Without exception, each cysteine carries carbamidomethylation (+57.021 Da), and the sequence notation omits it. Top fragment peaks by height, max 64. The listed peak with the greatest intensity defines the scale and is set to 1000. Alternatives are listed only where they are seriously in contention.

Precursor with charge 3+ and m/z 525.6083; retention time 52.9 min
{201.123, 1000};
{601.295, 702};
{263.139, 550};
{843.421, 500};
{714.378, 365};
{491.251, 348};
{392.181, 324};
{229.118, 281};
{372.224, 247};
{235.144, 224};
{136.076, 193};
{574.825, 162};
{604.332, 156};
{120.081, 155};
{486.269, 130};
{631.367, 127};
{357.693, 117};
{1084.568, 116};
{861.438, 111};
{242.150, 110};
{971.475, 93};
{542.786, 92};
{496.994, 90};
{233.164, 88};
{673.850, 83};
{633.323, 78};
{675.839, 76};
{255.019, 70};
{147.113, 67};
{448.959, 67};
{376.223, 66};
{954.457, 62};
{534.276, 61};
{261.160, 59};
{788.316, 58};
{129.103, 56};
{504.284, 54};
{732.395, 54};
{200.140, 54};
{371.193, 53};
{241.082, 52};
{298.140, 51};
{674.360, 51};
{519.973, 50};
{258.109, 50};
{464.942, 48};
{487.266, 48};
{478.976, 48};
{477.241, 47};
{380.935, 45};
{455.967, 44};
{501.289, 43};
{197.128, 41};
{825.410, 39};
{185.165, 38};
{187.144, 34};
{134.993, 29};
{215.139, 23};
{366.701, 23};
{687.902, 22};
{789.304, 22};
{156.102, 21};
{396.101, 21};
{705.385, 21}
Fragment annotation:
y1-H2O 129.10
Y immonium 136.08
y1 147.11
y2-H2O 200.14
a2 201.12
b2 229.12
internal YV-CO 235.14
internal LQ 242.15
internal QE 258.11
internal YV 263.14
y7^2 357.69
internal LQE 371.19
y4 372.22
internal IYV 376.22
b3 392.18
y9-H2O^2 477.24
y5 486.27
y13^3 487.27
b4 491.25
internal YVLQ 504.28
y10-NH3^2 534.28
y10^2 542.79
y6 601.30
b5 604.33
y12^2 673.85
y7 714.38
b6 732.40
y8-H2O 825.41
y8 843.42
b7 861.44
y9-NH3 954.46
y9 971.48
y10 1084.57
Peptide candidates:
1. N(+0.98)IYVLQELDNPGAK | firm, 99%
Modified residues: deamidation on N1 | Precursor error: +2.7 ppm | Matched intensity: 79% | Cleavages seen: 11 of 13 | Taxon: Homo sapiens | Precursor neutral mass: 1573.803 Da

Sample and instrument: Derived from Homo sapiens. Digestion protease: trypsin. Fragmentation was carried out by HCD.